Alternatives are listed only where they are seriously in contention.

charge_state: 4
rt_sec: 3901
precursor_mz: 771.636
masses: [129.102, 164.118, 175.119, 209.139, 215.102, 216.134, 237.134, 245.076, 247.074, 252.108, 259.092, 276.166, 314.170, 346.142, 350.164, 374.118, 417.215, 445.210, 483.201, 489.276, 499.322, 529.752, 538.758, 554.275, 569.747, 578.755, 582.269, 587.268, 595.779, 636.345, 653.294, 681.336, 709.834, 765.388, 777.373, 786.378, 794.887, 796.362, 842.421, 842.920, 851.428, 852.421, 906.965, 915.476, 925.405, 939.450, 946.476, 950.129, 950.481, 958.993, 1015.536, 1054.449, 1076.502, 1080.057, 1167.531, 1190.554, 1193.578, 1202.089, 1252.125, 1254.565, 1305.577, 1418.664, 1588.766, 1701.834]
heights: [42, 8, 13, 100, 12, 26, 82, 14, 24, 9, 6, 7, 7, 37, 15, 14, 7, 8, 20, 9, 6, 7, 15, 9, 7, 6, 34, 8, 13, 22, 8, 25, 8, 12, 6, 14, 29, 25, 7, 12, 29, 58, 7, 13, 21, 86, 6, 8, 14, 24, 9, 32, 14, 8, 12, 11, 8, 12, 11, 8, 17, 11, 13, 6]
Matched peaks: y1 at 175.119, a2 at 209.139, internal DV at 215.102, internal SK at 216.134, b2 at 237.134, internal DE at 245.076, internal MD at 247.074, internal NH at 252.108, internal EE at 259.092, y2 at 276.166, internal DVV at 314.170, internal VMD at 346.142, b3-18 at 350.164, internal DEE at 374.118, internal VMDV at 445.210, b4 at 483.201, y4 at 489.276, y9-18^2 at 529.752, y9^2 at 538.758, a5 at 554.275, b5 at 582.269, y10-17^2 at 587.268, y10^2 at 595.779, y5 at 636.345, y11^2 at 653.294, b6 at 681.336, y12^2 at 709.834, y6 at 765.388, y14-17^2 at 786.378, y14^2 at 794.887, b7 at 796.362, y15-18^2 at 842.421, y15-17^2 at 842.920, y15^2 at 851.428, y7 at 852.421, y16-17^2 at 906.965, y16^2 at 915.476, b8 at 925.405, y8 at 939.450, y17-17^2 at 950.481, y17^2 at 958.993, y18^2 at 1015.536, b9 at 1054.449, y9 at 1076.502, y19^2 at 1080.057, b10 at 1167.531, y10 at 1190.554, y21-17^2 at 1193.578, y21^2 at 1202.089, b11 at 1254.565, y11 at 1305.577, y12 at 1418.664, y14 at 1588.766
Best hit: HVMDVVDEELSKLGLLDNHSSEFNVTR
How sure: 0.99
Modified residues: none
Chemical formula: C132H211N37O46S
Calculated monoisotopic mass: 3082.5030 Da
Cleavages seen: 22 of 26
Protein match: Lon protease homolog, mitochondrial (LONP1, P36776)
Position in protein: 433-459
Observed mass: 3082.515 Da
Order not fixed by the main ion series: H1-V2, M3-D4, G14-L15, N24-V25

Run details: The sample is from Homo sapiens. The protease used was trypsin. Fragmentation: HCD.